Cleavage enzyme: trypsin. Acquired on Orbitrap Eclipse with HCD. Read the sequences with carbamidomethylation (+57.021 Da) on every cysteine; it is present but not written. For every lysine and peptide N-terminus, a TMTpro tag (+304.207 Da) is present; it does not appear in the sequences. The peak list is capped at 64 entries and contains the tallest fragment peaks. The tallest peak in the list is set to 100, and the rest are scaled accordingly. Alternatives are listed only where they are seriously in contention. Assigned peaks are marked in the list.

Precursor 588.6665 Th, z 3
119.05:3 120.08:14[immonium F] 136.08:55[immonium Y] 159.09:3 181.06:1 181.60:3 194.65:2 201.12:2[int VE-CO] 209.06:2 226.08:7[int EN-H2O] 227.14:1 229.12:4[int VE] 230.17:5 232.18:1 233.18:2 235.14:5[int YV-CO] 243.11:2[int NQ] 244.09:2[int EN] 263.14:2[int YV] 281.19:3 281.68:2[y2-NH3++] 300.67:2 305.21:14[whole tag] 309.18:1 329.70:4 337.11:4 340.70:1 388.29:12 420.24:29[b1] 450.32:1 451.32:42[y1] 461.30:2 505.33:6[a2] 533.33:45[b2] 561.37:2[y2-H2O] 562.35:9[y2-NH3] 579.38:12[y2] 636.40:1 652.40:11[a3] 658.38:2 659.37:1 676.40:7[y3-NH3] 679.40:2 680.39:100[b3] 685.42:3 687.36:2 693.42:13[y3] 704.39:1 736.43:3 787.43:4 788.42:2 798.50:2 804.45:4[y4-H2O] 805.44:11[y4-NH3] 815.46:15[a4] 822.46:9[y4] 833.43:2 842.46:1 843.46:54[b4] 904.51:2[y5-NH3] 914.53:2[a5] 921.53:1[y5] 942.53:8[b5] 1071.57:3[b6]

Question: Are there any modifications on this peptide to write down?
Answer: No, none.

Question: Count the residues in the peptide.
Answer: 9 residues.

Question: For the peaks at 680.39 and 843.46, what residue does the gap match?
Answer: The distance between the peaks is 163.07, which fits the residue mass of tyrosine (Y), 163.06.

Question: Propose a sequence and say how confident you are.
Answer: DIFYVENQK
Confidence: almost certain
Runners-up: nothing close

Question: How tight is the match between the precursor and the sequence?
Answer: Referenced to the computed m/z of 588.6656, the error is +1.5 ppm.

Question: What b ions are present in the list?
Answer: b1, b2, b3, b4, b5 and b6.

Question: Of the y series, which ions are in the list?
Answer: y1, y2, y3, y4 and y5.